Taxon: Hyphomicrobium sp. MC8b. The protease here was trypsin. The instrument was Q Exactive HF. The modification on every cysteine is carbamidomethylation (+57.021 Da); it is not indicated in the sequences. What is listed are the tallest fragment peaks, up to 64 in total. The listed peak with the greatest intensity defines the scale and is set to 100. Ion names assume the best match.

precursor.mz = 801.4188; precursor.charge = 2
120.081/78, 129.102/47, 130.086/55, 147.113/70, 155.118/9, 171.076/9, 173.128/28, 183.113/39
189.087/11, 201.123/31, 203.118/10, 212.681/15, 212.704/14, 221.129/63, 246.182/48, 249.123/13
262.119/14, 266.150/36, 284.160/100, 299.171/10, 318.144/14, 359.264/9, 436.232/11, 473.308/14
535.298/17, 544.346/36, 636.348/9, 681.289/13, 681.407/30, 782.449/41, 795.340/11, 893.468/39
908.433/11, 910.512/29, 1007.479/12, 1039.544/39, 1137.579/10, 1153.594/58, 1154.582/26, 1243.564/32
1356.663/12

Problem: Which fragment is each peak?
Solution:
Imm-F	120.081
y1-18	129.102
y1-17	130.086
y1	147.113
internal ST-18	171.076
a2	173.128
b2-18	183.113
internal ST	189.087
b2	201.123
internal TF-28	221.129
y2	246.182
internal TF	249.123
internal FN	262.119
b3-18	284.160
internal ANL	299.171
y3	359.264
internal HANL	436.232
y4	473.308
y5	544.346
y6	681.407
y7	782.449
y8	910.512
y9	1039.544
y10	1153.594
b11	1243.564
b12	1356.663

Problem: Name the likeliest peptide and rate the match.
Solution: ISTFNEQTHANLVK, 85%

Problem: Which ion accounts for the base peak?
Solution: m/z 284.160 is due to b3-18, that is, the first 3 residues (IST), charge 1+ after loss of water.

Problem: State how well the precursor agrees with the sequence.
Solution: Taking 801.4177 as the calculated m/z, the error equals +1.3 ppm.

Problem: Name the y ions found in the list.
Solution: y1, y2, y3, y4, y5, y6, y7, y8, y9 and y10.